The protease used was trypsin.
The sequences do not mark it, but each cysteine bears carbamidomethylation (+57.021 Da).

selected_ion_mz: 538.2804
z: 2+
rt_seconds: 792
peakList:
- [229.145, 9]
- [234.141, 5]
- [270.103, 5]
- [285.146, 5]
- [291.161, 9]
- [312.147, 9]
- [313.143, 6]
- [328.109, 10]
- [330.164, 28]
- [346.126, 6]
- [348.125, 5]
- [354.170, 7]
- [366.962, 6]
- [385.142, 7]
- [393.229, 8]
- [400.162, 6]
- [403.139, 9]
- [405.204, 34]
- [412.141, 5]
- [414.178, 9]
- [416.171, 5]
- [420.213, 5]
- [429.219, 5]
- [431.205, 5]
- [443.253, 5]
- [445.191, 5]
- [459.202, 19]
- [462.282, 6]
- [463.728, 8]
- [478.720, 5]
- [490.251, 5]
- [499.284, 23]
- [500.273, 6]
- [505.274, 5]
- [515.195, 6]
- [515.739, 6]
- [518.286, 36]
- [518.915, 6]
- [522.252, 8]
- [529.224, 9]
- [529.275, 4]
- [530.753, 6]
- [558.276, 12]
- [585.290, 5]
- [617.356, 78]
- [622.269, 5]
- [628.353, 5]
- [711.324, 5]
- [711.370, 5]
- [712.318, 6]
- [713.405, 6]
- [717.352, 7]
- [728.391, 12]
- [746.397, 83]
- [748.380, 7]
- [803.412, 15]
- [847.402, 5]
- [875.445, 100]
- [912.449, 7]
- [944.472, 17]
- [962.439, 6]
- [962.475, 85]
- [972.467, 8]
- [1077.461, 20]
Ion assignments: 234.141: y2; 291.161: y3; 405.204: y4; 518.286: y5; 617.356: y6; 746.397: y7; 875.445: y8; 962.475: y9; 330.164: b3; 459.202: b4; 558.276: b5; 500.273: y5-H2O; 728.391: y7-H2O; 429.219: y8-H2O++; 944.472: y9-H2O; 312.147: b3-H2O; 912.449: b9-NH3; 529.275: prec-H2O++; 445.191: internal SEEV
Putative peptide: LSEEVINGSK
ID confidence: near certain, 99%
Modified residues: none
Chemical formula: C45H78N12O18
Theoretical neutral mass: 1074.5557 Da
Cleavages seen: 8 of 9